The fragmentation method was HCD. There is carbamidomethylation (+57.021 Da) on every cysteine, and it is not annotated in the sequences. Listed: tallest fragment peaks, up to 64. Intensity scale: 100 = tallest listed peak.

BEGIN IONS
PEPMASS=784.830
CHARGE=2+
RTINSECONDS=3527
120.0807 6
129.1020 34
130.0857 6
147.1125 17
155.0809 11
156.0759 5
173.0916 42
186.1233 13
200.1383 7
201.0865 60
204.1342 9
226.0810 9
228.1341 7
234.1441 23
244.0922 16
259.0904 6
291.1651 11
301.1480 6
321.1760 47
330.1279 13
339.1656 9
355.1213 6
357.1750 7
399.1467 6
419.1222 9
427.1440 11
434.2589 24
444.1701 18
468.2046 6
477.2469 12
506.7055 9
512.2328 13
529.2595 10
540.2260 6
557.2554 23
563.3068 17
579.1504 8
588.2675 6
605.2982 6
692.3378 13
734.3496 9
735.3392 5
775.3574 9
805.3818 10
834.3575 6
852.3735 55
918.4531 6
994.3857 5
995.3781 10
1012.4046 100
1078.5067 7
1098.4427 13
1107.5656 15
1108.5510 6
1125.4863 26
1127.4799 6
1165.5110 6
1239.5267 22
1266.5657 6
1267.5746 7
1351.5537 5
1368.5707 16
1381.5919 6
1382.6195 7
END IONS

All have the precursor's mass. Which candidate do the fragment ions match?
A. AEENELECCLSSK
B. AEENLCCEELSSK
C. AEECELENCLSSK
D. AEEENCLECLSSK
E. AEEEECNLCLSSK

Option B.

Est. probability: 0.99
Peak identities:
m/z 147.1125: y1 +K
m/z 234.1441: y2 +S
m/z 321.1760: y3 +S
m/z 434.2589: y4 +L
m/z 563.3068: y5 +E
m/z 692.3378: y6 +E
m/z 852.3735: y7 +C
m/z 1012.4046: y8 +C
m/z 506.7055: y8++
m/z 1125.4863: y9 +L
m/z 1239.5267: y10 +N
m/z 1368.5707: y11 +E
m/z 201.0865: b2 +AE
m/z 330.1279: b3 +E
m/z 444.1701: b4 +N
m/z 557.2554: b5 +L
m/z 129.1020: y1-H2O
m/z 130.0857: y1-NH3
m/z 834.3575: y7-H2O
m/z 994.3857: y8-H2O
m/z 995.3781: y8-NH3
m/z 1351.5537: y11-NH3
m/z 427.1440: b4-NH3
m/z 540.2260: b5-NH3
m/z 173.0916: a2
m/z 529.2595: a5
m/z 200.1383: int. NL-CO
m/z 226.0810: int. EN-H2O
m/z 228.1341: int. NL
m/z 244.0922: int. EN
m/z 259.0904: int. EE
m/z 339.1656: int. ENL-H2O
m/z 357.1750: int. ENL
m/z 419.1222: int. CEE
m/z 579.1504: int. CCEE
Likely also present: GKDTSCLAEQWSGK (2+), giving b2 186.1233, y2 204.1342, y3 291.1651, b3 301.1480, y4 477.2469, y5 605.2982, y7 805.3818, y11 1266.5657, y12 1381.5919